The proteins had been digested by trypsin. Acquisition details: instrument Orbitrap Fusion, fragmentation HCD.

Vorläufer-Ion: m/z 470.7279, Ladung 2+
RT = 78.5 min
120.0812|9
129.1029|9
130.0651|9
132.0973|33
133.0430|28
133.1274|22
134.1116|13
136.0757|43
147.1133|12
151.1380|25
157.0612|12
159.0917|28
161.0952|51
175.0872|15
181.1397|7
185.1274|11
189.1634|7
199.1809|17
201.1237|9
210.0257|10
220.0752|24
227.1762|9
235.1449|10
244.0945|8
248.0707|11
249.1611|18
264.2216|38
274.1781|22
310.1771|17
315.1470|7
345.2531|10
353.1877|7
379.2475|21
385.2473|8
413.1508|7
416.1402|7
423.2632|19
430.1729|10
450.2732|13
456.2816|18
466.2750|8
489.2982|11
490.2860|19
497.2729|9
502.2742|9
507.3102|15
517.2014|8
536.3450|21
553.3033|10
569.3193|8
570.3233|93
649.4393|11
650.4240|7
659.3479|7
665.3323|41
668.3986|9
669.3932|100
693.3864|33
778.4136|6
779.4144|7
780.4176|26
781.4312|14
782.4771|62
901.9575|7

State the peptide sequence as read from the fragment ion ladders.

Precursor at m/z 470.7279 and 2+, hence neutral mass 939.441 Da.

The y series goes from the C-terminus, and its starting value is water plus a proton (19.018):
y1 151.1380: +132.1202 = K(+4.03)
y2 264.2216: +113.0836 = L/I
y3 379.2475: +115.0259 = D
y4 507.3102: +128.0627 = Q
y5 693.3864: +186.0762 = W
y6 780.4176: +87.0312 = S
From the last y ion to the intact peptide (MH+): 160.03 = C(+57.02)

Result: C[+57.0215]SWQDLK[+4.0251], 939.442 Da (calculated). The mass differences alone cannot distinguish L from I.

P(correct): 99%
Labelled peaks: 151.1380 y1, 264.2216 y2, 379.2475 y3, 507.3102 y4, 693.3864 y5, 780.4176 y6, 248.0707 b2, 133.1274 y1-H2O, 134.1116 y1-NH3, 489.2982 y4-H2O, 490.2860 y4-NH3, 416.1402 b3-H2O, 133.0430 a1, 220.0752 a2, 430.1729 int WQD, 517.2014 int SWQD, 159.0917 imm W